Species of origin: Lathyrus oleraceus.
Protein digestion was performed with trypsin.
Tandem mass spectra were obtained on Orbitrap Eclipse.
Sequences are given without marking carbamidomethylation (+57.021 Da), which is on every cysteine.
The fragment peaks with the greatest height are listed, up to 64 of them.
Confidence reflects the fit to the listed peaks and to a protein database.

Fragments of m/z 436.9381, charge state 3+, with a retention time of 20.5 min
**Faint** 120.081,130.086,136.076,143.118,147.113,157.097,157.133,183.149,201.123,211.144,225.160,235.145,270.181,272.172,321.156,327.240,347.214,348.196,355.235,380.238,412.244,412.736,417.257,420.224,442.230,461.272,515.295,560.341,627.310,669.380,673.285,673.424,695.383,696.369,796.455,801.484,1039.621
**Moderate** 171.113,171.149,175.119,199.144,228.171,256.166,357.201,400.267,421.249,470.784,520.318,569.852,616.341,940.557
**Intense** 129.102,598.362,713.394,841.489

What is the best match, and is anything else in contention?
* LGVVVKPTDKPR: confident

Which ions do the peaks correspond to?
internal GV-CO 129.102; a2 143.118; internal GV 157.097; b2 171.113; internal VV-CO 171.149; y1 175.119; internal VV 199.144; internal VK 228.171; internal GVV 256.166; b3 270.181; y2 272.172; internal VVK 327.240; y9+++ 347.214; y6-H2O++ 348.196; internal GVVV 355.235; y6++ 357.201; y10+++ 380.238; y3 400.267; y7-H2O++ 412.244; y7-NH3++ 412.736; y7++ 421.249; internal KPTD 442.230; y8++ 470.784; y4 515.295; y9++ 520.318; y10++ 569.852; y11++ 598.362; y5 616.341; y6-H2O 695.383; y6-NH3 696.369; y6 713.394; y7 841.489; y8 940.557; y9 1039.621